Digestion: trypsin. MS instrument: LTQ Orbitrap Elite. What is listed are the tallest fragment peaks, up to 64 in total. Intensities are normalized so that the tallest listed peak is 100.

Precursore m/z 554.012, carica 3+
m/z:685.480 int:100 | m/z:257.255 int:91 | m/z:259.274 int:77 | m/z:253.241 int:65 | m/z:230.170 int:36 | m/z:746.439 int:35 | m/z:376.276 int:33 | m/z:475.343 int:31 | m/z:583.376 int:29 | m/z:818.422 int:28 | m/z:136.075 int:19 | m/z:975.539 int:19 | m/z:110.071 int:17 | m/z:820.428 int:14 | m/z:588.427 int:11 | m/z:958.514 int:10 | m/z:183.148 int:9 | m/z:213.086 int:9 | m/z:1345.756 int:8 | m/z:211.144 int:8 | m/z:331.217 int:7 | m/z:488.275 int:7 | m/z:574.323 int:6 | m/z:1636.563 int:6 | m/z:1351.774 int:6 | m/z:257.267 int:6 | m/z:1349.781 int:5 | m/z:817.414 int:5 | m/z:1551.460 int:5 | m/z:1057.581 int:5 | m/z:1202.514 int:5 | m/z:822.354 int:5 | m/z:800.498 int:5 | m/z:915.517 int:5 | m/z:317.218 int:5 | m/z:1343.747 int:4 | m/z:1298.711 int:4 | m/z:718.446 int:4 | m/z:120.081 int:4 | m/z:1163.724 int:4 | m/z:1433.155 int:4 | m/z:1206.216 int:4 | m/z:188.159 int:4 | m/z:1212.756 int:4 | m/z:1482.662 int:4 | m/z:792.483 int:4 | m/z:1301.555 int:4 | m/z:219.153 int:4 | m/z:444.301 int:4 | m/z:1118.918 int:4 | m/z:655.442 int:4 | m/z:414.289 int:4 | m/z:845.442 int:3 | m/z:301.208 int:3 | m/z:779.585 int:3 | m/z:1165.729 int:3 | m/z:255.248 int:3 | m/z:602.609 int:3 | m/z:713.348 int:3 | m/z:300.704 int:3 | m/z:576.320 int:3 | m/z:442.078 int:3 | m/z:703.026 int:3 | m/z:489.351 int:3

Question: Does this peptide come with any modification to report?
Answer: Yes: a TMT 6/10/11-plex tag on the N-terminus and a TMT 6/10/11-plex tag on K10.

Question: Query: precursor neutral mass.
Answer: 1659.014 Da, obtained as 3 × (m/z − 1.00728).

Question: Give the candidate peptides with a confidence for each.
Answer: [+229.1629]-TIRYPDPLVK[+229.1629] - almost certain

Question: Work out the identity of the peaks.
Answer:
- 136.075: Imm-Y
- 230.170: cleaved tag
- 300.704: b3^2
- 331.217: b1
- 376.276: y1
- 444.301: b2
- 475.343: y2
- 488.275: b6^2
- 583.376: b3-NH3
- 588.427: y3
- 685.480: y4
- 746.439: b4-NH3
- 958.514: b6-NH3
- 975.539: b6

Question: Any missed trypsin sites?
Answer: Missed after R3; count 1.

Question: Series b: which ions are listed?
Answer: b1, b2, b3 and b6.